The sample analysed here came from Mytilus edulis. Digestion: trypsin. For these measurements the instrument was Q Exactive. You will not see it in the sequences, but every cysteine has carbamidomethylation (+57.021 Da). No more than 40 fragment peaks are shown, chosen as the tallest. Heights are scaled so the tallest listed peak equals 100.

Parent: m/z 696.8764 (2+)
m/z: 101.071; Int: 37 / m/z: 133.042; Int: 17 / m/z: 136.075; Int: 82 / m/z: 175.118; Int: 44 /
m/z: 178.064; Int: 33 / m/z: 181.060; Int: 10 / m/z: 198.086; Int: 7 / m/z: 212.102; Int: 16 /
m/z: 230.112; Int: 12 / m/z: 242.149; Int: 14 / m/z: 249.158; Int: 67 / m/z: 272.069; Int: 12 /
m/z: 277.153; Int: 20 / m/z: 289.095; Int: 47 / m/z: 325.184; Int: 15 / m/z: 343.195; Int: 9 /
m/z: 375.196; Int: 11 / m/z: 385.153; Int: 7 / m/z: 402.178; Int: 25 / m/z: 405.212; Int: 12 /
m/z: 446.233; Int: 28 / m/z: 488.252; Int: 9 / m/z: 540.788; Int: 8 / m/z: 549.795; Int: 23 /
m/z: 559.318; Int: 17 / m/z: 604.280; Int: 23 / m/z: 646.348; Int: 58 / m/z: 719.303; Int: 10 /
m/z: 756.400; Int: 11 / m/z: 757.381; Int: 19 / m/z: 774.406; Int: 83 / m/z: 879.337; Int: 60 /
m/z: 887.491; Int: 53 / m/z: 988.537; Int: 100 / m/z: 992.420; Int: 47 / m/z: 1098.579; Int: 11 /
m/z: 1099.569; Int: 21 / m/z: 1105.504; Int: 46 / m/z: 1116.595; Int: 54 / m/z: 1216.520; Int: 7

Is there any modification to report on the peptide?
None.

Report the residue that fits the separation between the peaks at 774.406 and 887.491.
They sit 113.085 apart, and that matches leucine or isoleucine (L/I) (residue mass 113.084).

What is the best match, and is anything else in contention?
YLQTLQSIAAER
Estimated confidence: almost certain

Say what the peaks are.
175.118,y1 +R
375.196,y3 +AE
446.233,y4 +A
559.318,y5 +I
646.348,y6 +S
774.406,y7 +Q
887.491,y8 +L
988.537,y9 +T
1116.595,y10 +Q
277.153,b2 +YL
405.212,b3 +Q
756.400,y7-H2O
757.381,y7-NH3
1098.579,y10-H2O
1099.569,y10-NH3
549.795,y10-H2O^2
488.252,b4-H2O
249.158,a2
212.102,internal QT-H2O
230.112,internal QT
242.149,internal LQ
325.184,internal LQT-H2O
343.195,internal LQT
101.071,imm Q
136.075,imm Y
Probable second peptide in the scan: CQLICDQWDR, 2+, precursor 697.30. Ions: b2 289.095, b3 402.178, y4 604.280, y5 719.303, y6 879.337, y7 992.420, y8 1105.504